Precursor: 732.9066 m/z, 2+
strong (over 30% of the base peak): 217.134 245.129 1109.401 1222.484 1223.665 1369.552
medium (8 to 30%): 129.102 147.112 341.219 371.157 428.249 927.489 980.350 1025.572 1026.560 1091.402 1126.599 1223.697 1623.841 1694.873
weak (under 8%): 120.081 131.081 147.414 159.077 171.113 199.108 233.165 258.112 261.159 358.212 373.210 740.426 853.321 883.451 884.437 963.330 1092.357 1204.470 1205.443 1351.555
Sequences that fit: {"AAVPTGDIALQSPPK": "very strong"}
Molecular formula: C65H109N17O21
Calculated monoisotopic mass: 1463.7984 Da
Precursor error: +0.2 ppm
Matched intensity: 21%
Bonds covered: 7 of 14
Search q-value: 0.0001
Interpreted peaks: 129.10: y1-H2O+, 147.11: y1+, 341.22: y3+, 428.25: y4+, 740.43: y7+, 1025.57: y10+, 1126.60: y11+, 1223.67: y12+

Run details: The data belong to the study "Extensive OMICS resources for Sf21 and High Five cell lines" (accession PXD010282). The study covers Spodoptera frugiperda and Trichoplusia ni. The protease here was trypsin. These are deconvoluted peaks, so an ion of higher charge, the precursor included, can appear at its 1+ m/z.